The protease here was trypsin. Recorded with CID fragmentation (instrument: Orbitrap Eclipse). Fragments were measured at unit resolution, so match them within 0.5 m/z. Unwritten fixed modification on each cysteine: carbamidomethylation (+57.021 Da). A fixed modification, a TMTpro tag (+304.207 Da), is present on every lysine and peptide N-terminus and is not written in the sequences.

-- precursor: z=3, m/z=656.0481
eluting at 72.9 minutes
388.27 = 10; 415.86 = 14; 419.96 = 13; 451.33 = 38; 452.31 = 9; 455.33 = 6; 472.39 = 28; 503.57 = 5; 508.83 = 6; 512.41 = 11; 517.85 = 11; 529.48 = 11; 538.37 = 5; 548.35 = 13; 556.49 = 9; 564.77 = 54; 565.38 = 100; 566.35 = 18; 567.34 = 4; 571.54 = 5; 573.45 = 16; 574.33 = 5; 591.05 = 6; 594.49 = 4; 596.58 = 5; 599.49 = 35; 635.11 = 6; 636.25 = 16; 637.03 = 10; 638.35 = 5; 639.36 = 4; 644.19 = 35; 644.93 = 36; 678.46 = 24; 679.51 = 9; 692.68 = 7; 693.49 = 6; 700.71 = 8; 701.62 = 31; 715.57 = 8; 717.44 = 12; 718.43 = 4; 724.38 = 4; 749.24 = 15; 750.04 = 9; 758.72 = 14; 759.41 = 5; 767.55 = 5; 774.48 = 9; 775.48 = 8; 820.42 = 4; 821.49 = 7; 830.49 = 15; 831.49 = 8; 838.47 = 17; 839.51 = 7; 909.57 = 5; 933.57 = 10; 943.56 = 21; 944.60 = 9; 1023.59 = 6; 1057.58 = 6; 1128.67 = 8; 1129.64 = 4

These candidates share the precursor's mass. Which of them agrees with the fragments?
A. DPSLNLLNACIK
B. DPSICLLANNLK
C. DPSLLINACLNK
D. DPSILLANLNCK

Answer: C, DPSLLINACLNK.

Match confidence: confident
Ion assignments: 451.33: y1 | 565.38: y2 | 678.46: y3 | 838.47: y4 | 419.96: y4(2+) | 909.57: y5 | 455.33: y5(2+) | 1023.59: y6 | 512.41: y6(2+) | 717.44: b4 | 830.49: b5 | 415.86: b5(2+) | 943.56: b6 | 472.39: b6(2+) | 1057.58: b7 | 529.48: b7(2+) | 1128.67: b8 | 564.77: b8(2+) | 644.93: b9(2+) | 701.62: b10(2+) | 758.72: b11(2+) | 548.35: y2-NH3 | 820.42: y4-H2O | 821.49: y4-NH3 | 452.31: y1 iso1 | 566.35: y2 iso1 | 679.51: y3 iso1 | 718.43: b4 iso1 | 831.49: b5 iso1 | 839.51: y4 iso1 | 944.60: b6 iso1 | 1129.64: b8 iso1